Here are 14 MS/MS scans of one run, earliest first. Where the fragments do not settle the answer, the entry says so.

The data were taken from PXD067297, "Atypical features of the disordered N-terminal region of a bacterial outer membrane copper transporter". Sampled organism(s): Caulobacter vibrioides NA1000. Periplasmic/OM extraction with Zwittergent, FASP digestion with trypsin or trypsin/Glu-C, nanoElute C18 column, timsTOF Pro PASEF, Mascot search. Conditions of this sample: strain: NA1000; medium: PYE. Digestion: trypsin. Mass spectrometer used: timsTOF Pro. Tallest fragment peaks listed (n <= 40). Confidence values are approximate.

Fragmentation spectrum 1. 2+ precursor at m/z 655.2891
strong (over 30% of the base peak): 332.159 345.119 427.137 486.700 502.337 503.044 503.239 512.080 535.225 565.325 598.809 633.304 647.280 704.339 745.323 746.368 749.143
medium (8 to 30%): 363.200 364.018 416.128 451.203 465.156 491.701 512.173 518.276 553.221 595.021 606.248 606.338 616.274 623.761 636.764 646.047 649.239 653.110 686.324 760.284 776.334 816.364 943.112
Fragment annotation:
* 606.25 = b5
* 616.27 = y6-NH3
* 633.30 = y6
* 686.32 = y7-H2O
* 704.34 = y7
Best candidate: ADQQYANTDAGR, 45%; something else, 55%

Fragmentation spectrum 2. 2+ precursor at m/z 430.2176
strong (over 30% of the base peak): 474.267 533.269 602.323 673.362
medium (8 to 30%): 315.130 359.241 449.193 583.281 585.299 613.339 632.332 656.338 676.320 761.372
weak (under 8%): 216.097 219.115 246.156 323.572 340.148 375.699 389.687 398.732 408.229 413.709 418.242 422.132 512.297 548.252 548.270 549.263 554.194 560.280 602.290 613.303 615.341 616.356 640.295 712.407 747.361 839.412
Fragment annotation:
* 246.16 = y2
* 315.13 = AQD internal
* 359.24 = y3
* 474.27 = y4
* 585.30 = y5-NH3
* 602.32 = y5
* 656.34 = y6-NH3
* 673.36 = y6
Best candidate: GEAQDLAR, 98%
Monoisotopic mass: 858.4195 Da
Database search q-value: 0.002
Source protein: Methyl-accepting chemotaxis protein (CCNA_01727, A0A0H3C7A0)
Position in protein: 438-445

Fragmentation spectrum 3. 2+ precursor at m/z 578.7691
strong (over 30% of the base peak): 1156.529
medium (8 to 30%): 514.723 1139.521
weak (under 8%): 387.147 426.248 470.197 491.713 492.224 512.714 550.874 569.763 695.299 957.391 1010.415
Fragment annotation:
* 426.25 = y4
* 569.76 = precursor-H2O^2+
Best candidate: GTAEGMPSPPGR, 50%; something else, 50%

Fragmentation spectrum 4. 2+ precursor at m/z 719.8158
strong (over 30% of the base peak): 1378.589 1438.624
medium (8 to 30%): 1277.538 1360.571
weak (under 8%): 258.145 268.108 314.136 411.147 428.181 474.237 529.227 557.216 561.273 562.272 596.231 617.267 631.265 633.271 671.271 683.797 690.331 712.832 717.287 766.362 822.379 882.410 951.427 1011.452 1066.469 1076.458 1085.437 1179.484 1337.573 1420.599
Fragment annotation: none
Best candidate: unassigned

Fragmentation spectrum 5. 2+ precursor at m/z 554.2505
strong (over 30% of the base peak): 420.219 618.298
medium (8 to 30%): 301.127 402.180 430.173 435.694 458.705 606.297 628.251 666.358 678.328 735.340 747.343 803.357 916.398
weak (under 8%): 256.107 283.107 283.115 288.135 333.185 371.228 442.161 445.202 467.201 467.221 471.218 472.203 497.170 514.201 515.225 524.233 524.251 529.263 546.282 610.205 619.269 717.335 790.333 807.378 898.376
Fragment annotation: none
Best candidate: not identified

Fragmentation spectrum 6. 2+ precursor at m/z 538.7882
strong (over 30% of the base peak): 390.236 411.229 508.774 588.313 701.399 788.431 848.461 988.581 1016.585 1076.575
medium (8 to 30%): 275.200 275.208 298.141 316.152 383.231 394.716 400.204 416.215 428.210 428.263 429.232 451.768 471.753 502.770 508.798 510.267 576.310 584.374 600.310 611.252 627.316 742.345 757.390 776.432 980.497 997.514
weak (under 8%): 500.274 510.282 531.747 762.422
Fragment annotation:
* 298.14 = b3-H2O
* 316.15 = b3
* 411.23 = b4-H2O
* 429.23 = b4
* 500.27 = b5
Best candidate: ISDLAALDMK, 25%; something else, 75%

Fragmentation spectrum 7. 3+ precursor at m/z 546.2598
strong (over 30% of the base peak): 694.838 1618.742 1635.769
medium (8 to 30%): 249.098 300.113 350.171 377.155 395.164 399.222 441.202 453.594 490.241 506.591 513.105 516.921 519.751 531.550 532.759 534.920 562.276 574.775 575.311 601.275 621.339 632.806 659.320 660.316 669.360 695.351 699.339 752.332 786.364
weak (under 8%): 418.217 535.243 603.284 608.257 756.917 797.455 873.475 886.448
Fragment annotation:
* 490.24 = y10^2+
* 752.33 = y8
Best candidate: (+42.01)-MRAEQARGASMSGSR, 55%; something else, 45%

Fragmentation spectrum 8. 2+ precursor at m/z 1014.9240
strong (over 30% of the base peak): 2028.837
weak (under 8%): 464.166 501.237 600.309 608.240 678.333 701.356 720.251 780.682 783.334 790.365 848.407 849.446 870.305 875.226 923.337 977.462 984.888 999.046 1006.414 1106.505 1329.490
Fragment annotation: none
Best candidate: no reliable match

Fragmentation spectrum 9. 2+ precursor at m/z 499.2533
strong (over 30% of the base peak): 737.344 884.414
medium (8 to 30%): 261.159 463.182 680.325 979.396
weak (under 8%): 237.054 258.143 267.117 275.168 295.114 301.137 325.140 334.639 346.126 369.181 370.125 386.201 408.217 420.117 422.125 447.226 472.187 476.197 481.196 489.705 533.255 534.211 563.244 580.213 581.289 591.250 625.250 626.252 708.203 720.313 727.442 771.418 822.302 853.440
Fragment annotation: none
Best candidate: no confident match

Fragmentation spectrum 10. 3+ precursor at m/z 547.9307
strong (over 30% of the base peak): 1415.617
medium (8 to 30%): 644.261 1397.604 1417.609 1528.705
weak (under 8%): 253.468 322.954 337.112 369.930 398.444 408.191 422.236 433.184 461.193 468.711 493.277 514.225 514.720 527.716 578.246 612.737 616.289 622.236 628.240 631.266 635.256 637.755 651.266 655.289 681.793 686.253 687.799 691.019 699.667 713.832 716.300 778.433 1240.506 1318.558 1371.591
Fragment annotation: none
Best candidate: no reliable match

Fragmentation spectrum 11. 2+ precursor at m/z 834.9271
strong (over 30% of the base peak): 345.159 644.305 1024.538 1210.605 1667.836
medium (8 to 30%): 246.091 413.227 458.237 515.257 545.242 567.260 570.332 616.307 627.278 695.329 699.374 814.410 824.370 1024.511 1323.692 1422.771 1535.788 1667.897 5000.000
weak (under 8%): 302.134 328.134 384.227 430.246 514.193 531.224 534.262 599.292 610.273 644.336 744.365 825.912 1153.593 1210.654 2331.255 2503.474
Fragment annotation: none
Best candidate: unknown

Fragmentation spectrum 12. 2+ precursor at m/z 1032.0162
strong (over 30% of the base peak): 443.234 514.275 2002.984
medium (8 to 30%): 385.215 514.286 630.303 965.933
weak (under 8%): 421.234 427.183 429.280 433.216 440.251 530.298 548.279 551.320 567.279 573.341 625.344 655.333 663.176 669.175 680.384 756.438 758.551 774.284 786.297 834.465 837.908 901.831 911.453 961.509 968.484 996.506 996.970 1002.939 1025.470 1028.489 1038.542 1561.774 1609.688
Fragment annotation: none
Best candidate: none found

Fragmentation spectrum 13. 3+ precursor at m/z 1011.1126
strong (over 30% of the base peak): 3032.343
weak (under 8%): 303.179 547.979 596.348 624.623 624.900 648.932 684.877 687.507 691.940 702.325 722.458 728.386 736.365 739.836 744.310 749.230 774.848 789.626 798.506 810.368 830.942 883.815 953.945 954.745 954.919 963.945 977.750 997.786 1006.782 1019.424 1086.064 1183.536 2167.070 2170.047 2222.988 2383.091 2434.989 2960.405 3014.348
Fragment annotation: none
Best candidate: unidentified

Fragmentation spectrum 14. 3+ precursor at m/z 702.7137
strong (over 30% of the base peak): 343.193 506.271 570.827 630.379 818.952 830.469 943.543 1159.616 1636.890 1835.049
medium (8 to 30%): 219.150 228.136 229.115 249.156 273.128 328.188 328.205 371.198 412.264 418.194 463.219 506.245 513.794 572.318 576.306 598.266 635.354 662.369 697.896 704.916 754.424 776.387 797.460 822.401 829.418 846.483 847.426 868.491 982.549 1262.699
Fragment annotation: none
Best candidate: not identified
Seems to contain ions of: VFDTLEAAIADLK (2+, m/z 703.38): b4 463.22, b5 576.31, y6 630.38, b7 776.39, y9 943.54, y11 1159.62